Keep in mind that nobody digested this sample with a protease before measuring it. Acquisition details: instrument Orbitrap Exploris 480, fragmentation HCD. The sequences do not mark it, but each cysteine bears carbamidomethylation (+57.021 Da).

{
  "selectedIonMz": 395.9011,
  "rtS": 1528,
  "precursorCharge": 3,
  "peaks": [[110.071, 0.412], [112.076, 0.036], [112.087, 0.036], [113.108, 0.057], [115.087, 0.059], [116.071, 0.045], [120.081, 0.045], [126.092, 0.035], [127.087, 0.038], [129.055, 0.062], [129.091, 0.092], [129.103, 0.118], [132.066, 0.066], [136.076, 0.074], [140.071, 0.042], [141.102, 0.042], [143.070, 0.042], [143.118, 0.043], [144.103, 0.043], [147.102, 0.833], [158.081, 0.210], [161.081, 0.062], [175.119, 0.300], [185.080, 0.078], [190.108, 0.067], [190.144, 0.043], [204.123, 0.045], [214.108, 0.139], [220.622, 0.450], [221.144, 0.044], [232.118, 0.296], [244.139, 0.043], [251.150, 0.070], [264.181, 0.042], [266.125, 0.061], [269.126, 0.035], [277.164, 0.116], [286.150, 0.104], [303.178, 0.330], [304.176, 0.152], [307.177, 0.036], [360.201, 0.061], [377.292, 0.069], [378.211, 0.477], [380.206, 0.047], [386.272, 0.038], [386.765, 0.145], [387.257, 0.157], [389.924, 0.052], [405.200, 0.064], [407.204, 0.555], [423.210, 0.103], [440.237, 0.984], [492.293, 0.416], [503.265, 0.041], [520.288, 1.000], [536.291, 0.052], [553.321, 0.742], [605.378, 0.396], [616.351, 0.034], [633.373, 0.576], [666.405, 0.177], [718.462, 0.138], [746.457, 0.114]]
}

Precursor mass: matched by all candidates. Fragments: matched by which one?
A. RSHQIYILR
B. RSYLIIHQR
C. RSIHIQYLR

B
The counts of b and y ions that match are 2 for A, 12 for B and 2 for C.

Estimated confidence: very strong, 99%
Marked peaks: H immonium (110.07), R-17 immonium (112.09), Y immonium (136.08), y1 (175.12), y3(2+) (220.62), b2 (244.14), IH internal (251.15), HQ internal (266.13), y4(2+) (277.16), y2-17 (286.15), y2 (303.18), b3 (407.20), y3-17 (423.21), y3 (440.24), a4 (492.29), b4-17 (503.27), b4 (520.29), y4-17 (536.29), y4 (553.32), a5 (605.38), b5-17 (616.35), b5 (633.37), y5 (666.41), a6 (718.46), b6 (746.46)